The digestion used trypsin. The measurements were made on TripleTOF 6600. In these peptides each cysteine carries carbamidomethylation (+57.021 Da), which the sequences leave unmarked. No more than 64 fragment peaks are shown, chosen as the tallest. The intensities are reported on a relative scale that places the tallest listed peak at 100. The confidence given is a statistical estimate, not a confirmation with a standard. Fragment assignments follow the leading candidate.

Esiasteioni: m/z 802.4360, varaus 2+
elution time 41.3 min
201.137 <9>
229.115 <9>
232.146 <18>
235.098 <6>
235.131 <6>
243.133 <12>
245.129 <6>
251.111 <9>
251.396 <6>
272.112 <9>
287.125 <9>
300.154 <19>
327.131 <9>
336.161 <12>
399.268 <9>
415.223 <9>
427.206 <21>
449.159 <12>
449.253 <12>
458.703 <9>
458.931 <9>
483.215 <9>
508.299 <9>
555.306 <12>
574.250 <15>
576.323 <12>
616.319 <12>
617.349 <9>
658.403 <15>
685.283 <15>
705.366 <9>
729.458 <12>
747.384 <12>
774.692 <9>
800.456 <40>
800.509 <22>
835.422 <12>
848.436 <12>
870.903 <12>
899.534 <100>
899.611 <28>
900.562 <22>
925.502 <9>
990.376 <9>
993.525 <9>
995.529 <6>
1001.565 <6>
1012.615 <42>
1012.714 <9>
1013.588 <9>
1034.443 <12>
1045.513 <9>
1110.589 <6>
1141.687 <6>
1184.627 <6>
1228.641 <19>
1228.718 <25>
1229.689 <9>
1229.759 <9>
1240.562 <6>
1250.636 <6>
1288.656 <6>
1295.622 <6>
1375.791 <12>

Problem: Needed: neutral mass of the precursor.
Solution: 1602.857 Da, from (m/z − 1.00728) × 2.

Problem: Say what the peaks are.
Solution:
ion	m/z
y2 +GR	232.146
y6	658.403
y7 +A	729.458
y8 +A	800.456
y9 +V	899.534
y10 +I	1012.615
y11 +E	1141.687
y12 +S	1228.718
y13 +F	1375.791
b2 +EV	229.115
b6	705.366
b5-H2O	574.250

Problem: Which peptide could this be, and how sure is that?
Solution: EVFSEIVAAAEILGR, probability 99%

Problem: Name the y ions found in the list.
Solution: y2, y6, y7, y8, y9, y10, y11, y12 and y13.